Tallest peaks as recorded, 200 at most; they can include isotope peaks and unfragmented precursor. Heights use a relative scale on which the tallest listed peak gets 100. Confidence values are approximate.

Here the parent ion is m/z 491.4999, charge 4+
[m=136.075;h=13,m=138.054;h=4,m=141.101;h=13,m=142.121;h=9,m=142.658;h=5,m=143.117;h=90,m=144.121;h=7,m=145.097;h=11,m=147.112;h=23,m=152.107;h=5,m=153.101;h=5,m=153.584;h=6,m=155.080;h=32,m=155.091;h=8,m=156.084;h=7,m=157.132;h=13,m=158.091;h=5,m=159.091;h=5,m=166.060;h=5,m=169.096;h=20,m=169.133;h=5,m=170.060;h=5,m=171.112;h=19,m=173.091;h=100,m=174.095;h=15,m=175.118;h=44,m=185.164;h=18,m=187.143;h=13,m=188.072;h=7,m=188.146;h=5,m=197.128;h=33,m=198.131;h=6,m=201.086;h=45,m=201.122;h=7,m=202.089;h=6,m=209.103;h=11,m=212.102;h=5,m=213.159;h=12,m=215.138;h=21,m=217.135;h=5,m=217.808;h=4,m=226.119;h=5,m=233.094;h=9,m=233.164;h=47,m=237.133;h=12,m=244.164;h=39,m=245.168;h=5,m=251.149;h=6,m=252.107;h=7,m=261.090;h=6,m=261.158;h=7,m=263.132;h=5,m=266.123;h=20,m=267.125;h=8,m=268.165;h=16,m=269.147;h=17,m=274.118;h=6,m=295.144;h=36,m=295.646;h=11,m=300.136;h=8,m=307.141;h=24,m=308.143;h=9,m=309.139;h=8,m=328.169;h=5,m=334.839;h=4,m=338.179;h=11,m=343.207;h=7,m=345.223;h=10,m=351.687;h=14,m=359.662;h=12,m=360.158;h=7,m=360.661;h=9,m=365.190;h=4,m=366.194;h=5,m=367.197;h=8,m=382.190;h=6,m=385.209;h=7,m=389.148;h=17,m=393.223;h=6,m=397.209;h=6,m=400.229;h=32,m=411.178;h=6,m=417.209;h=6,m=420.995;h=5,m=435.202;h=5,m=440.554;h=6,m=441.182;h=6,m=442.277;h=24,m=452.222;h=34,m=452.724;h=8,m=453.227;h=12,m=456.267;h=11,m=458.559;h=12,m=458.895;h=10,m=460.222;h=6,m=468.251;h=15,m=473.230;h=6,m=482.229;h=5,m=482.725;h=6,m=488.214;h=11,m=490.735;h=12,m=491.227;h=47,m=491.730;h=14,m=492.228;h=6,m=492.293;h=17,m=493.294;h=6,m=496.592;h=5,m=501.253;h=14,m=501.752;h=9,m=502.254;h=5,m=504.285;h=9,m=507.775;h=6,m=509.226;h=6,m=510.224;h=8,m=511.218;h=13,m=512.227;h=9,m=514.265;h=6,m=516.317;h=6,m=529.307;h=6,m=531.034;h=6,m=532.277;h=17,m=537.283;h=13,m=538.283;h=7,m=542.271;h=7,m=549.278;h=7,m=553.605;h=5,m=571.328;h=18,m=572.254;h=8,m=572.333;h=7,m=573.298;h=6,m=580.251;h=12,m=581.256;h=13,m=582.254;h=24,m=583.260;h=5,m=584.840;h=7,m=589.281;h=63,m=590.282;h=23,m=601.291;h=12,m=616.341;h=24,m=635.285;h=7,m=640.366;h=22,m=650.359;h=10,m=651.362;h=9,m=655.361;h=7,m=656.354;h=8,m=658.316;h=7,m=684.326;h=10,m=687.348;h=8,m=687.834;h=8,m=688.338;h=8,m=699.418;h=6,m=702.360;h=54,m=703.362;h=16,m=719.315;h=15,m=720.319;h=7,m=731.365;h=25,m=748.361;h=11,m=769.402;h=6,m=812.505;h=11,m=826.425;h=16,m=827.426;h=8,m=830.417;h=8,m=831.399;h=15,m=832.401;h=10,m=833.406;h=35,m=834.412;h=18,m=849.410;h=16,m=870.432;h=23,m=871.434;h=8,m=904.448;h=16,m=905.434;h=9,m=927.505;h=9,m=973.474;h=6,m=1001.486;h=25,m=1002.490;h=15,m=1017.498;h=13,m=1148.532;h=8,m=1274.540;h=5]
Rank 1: LFTDRDLTPAMLHNYR (confidence 98%)
Modifications: none
Monoisotopic mass: 1961.9782 Da
Bond coverage: 10 of 15
Protein's organism: Nitrospira moscoviensis
Observed mass: 1961.970 Da
Annotated peaks: y4 at 589.281 | y5 at 702.360 | a2 at 233.164 | y1 at 175.118 | y4++ at 295.144 | y6 at 833.406 | y3 at 452.222 | y8 at 1001.486 | y4 M+1 at 590.282 | y6 M+1 at 834.412 | y7 at 904.448 | y5 M+1 at 703.362 | y8 M+1 at 1002.490 | y5++ at 351.687 | y8++ at 501.253 | imm. Y at 136.075 | int(AMLH) at 453.227 | y2 at 338.179 | y4++ M+1 at 295.646 | b6 at 748.361 | y8++ M+1 at 501.752 | int(PAM) at 300.136 | y4-NH3 at 572.254 | b2 at 261.158 | int(MLH) at 382.190 | y6++ at 417.209 | b8-NH3++ at 473.230 | y1-NH3 at 158.091 | y8++ M+2 at 502.254 | y3-NH3 at 435.202 | int(LHN) at 365.190
Likely interfering peptide: GIMEQVIKPVMPK (3+, m/z 490.61): y1 at 147.112 | b2 at 171.112 | y2 at 244.164 | y5 at 571.328 | b6 at 658.316 | y6 at 699.418 | y7 at 812.505

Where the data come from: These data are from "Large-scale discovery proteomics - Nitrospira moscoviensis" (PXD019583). The sample comes from Nitrospira moscoviensis. Recorded for this sample: run type: fraction series; strain: M-1; genome: NZ_CP011801.1; material: cells; medium: NOB mineral salts medium with nitrite; setting: membrane bioreactor, steady state; extract: soluble protein fraction, high pH reversed-phase fractionated; fraction: high pH fraction 6. Cleavage enzyme: trypsin. Note that the instrument was Q Exactive.